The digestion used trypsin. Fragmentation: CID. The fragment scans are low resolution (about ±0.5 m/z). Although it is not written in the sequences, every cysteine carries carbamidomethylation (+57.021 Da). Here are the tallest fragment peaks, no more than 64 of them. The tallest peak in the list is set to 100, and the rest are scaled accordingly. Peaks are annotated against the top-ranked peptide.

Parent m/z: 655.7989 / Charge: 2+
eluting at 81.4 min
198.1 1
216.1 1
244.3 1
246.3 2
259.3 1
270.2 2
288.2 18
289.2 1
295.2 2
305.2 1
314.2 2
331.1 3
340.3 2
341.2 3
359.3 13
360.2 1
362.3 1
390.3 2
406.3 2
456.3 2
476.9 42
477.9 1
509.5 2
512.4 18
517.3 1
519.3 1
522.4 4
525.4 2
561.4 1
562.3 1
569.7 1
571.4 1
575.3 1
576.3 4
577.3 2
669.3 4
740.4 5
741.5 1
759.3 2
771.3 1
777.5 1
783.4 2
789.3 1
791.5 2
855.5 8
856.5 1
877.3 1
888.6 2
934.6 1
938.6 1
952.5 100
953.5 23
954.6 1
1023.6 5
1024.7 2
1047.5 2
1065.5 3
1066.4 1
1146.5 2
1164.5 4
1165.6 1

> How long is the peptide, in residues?
The peptide has 12 residues.

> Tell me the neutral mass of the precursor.
A neutral mass of 1309.583 Da follows from (m/z − 1.00728) × 2.

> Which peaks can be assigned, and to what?
ion	m/z
y3	359.3
y4	522.4
y5	669.3
y6	740.4
y7	855.5
y8	952.5
y8^2+	476.9
y9	1023.6
y9^2+	512.4
b3	288.2
b10	1065.5
b11	1164.5
b10-18	1047.5
b11-18	1146.5
a4	331.1
y3 iso1	360.2
y6 iso1	741.5
y7 iso1	856.5
y8 iso1	953.5
y9 iso1	1024.7
b10 iso1	1066.4
b11 iso1	1165.6

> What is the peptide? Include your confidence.
DGDAPDAM[Oxidation]YIVK
Posterior probability: 0.99
Lower-ranked matches: n/a

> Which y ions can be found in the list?
y3, y4, y5, y6, y7, y8 and y9.

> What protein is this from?
Porin (B9G79_08655, A0A1Z3N835, Bdellovibrio bacteriovorus), residues 16 to 27.

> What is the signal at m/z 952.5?
Identity of m/z 952.5: y8 - the last 8 residues (PDAMYIVK), charge 1+.

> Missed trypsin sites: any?
No site was missed.